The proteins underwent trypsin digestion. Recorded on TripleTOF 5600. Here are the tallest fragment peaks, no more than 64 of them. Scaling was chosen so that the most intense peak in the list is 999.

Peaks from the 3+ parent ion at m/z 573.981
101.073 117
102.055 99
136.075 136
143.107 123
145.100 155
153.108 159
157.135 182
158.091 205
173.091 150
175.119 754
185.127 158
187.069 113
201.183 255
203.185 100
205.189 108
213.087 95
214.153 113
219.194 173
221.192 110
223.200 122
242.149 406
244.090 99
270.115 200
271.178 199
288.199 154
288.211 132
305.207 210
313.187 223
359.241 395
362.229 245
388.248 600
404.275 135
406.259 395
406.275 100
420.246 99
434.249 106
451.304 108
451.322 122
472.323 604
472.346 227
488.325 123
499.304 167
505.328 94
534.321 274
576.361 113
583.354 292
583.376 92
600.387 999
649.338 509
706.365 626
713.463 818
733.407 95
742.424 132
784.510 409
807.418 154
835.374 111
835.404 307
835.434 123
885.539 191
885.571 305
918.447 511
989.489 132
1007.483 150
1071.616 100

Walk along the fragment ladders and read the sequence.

The precursor at m/z 573.981, charge 3+, has a neutral mass of 1718.921 Da.

The y series goes from the C-terminus, and its starting value is water plus a proton (19.018):
y1 175.119: +156.101 = R
y2 288.199: +113.080 = L/I
y3 359.241: +71.042 = A
y4 472.323: +113.082 = L/I
y5 600.387: +128.064 = Q
y6 713.463: +113.076 = L/I
y7 784.510: +71.047 = A
y8 885.539: +101.029 = T
y? 1071.616: +186.077 = a mass that would fit W, or A + D, or E + G
The gap from the last y ion to the whole peptide (MH+) is 648.31, which corresponds to a gap (residues unknown)

Reading the b ions from the N-terminus, with a proton (1.007) as the start:
b1 406.259: +405.252 = T with the terminal +304.21
b2 534.321: +128.062 = Q
b3 649.338: +115.017 = D
b4 706.365: +57.027 = G
b5 835.404: +129.039 = E
b7 1007.483: +172.079 = a mass that would fit A + T

Assigned peptide [iTRAQ8plex]-TQDGETALQLAIR, theoretical mass 1718.947 Da. Telling L from I takes more than these masses.

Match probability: 0.99
Assigned peaks: 600.387 y(5); 713.463 y(6); 175.119 y(1); 706.365 b(4); 472.323 y(4); 918.447 b(6)-H2O; 649.338 b(3); 784.510 y(7); 242.149 int. LQ; 406.259 b(1); 359.241 y(3); 835.404 b(5); 583.354 y(5)-NH3; 534.321 b(2); 313.187 int. ALQ; 158.091 y(1)-NH3; 271.178 y(2)-NH3; 885.539 y(8); 185.127 int. AL; 288.199 y(2); 807.418 a(5); 1007.483 b(7); 173.091 int. TA; 989.489 b(7)-H2O; 187.069 int. GE; 214.153 int. LQ-CO; 1071.616 y(10); 244.090 int. QD; 102.055 imm(E)